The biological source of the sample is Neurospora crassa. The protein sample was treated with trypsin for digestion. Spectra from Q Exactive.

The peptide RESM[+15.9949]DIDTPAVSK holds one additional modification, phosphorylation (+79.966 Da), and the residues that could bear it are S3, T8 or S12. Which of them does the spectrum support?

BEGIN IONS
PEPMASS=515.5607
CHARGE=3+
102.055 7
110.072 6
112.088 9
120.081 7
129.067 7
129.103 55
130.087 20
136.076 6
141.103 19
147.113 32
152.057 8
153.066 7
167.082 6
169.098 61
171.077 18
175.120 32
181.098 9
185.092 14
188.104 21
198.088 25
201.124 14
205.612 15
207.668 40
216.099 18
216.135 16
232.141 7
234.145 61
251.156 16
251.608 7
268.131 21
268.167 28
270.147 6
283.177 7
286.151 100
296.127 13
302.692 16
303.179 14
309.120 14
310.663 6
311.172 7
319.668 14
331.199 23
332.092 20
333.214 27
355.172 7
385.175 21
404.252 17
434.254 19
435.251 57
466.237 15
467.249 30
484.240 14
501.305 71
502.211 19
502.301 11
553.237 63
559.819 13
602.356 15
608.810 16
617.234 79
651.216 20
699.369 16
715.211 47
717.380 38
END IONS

It is S3, and not T8, that fits y6 at 602.356, b5 at 715.211 and y7 at 717.380. When tested against y2 at 234.145, y5 at 501.305 and b5 at 715.211, the placement at S3 holds and the placement at S12 does not. Site: S3. Peptide: RES[+79.9663]M[+15.9949]DIDTPAVSK.

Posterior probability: 99%
Fragment assignments: 102.055 immonium E | 112.088 immonium R-17 | 129.103 y1-18 | 130.087 y1-17 | 141.103 int PA-28 | 147.113 y1 | 169.098 int PA | 216.135 y2-18 | 234.145 y2 | 251.156 y5^2 | 251.608 b4-98^2 | 268.167 int PAV | 270.147 int TPA | 286.151 b2 | 309.120 b5-98^2 | 333.214 y3 | 355.172 b3-98 | 385.175 int DTPA | 404.252 y4 | 501.305 y5 | 502.211 b4-98 | 602.356 y6 | 617.234 b5-98 | 651.216 b5-64 | 699.369 y7-18 | 715.211 b5 | 717.380 y7